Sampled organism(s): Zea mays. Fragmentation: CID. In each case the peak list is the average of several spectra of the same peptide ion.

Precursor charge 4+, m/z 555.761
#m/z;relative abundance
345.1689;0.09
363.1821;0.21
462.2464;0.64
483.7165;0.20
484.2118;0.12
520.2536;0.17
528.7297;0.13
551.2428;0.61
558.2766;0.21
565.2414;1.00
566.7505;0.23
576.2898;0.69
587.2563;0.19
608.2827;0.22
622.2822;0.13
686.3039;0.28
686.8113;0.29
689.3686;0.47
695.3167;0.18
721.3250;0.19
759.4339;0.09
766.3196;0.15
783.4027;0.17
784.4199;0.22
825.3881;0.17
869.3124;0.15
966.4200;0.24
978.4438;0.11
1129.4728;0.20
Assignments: b9++ at 565.24, y5 at 576.29, y4 at 462.25, precursor-H2O++++ at 551.24, y6 at 689.37, b11++ isotope at 686.81, b11++ at 686.30, b8 at 966.42, y5-H2O at 558.28, y3 at 363.18, b8++ at 483.72, b9 at 1129.47, b6 at 721.33, b12++ at 766.32, b8++ isotope at 484.21, y8 at 978.44, y3-H2O at 345.17
Possible sequences: {"LFEGHHMNYIEC(cam)INVESK": "very high"}
Share of listed intensity explained: 74%; Bonds covered: 9 of 17; Residues whose order the peaks leave open: L1-H6, M7-N8, E16-K18